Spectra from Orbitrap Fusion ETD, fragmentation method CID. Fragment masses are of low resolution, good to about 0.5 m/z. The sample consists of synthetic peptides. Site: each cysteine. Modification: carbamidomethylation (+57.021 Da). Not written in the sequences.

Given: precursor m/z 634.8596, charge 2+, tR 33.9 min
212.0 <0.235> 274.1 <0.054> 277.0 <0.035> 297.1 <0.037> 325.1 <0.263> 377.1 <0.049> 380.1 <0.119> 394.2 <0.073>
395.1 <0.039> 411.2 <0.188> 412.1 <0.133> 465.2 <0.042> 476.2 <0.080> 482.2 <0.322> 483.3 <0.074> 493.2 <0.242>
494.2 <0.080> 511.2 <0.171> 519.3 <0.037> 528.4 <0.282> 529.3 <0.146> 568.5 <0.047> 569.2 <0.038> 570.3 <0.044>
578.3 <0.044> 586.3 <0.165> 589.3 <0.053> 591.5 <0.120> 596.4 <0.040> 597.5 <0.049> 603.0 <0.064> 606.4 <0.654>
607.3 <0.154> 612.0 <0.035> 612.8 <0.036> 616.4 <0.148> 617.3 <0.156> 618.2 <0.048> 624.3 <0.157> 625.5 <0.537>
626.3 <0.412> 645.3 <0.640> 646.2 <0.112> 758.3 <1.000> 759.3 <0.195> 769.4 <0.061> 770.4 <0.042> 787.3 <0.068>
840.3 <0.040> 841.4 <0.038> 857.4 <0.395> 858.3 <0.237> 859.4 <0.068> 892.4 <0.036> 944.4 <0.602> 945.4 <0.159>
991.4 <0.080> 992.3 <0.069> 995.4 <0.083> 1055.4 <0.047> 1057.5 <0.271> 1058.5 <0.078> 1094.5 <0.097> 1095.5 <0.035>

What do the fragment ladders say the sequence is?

The precursor ion (m/z 634.8596, charge 2+) has a neutral mass of 1267.705 Da.

y ladder from the C-terminus, baseline water + proton = 19.018:
y2 274.1: +255.1 = a gap that could be R + V
y3 411.2: +137.1 = H
y4 482.2: +71.0 = A
y5 645.3: +163.1 = Y
y6 758.3: +113.0 = L/I
y7 857.4: +99.1 = V
y8 944.4: +87.0 = S
y9 1057.5: +113.1 = L/I
From the last y ion to the whole peptide (MH+): 211.2 = a gap that could be N + P

b fragments, read from the N-terminus, starting with one proton (1.007):
b2 212.0: +211.0 = a gap that could be N + P
b3 325.1: +113.1 = L/I
b4 412.1: +87.0 = S
b5 511.2: +99.1 = V
b6 624.3: +113.1 = L/I
b7 787.3: +163.0 = Y
b9 995.4: +208.1 = a gap that could be A + H
b10 1094.5: +99.1 = V
Taking water and the last b ion from MH+ leaves 156.2 = R

That gives [gap 211.0]LSVLYAHVR; these steps do not settle the rest. Any L could be I.

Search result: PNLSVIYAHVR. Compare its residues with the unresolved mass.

211.0: PN, 211.096 by calculation
The peptide's calculated mass is 1267.704 Da.

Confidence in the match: firm
Fragment assignments: 274.1 (y2); 411.2 (y3); 482.2 (y4); 645.3 (y5); 758.3 (y6); 857.4 (y7); 944.4 (y8); 1057.5 (y9); 586.3 (y10^2); 212.0 (b2); 325.1 (b3); 412.1 (b4); 511.2 (b5); 624.3 (b6); 787.3 (b7); 995.4 (b9); 1094.5 (b10); 465.2 (y4-17); 493.2 (b5-18); 769.4 (b7-18); 297.1 (a3); 596.4 (a6); 625.5 (p-18^2); 646.2 (y5 iso1); 759.3 (y6 iso1); 945.4 (y8 iso1); 1058.5 (y9 iso1); 1095.5 (b10 iso1)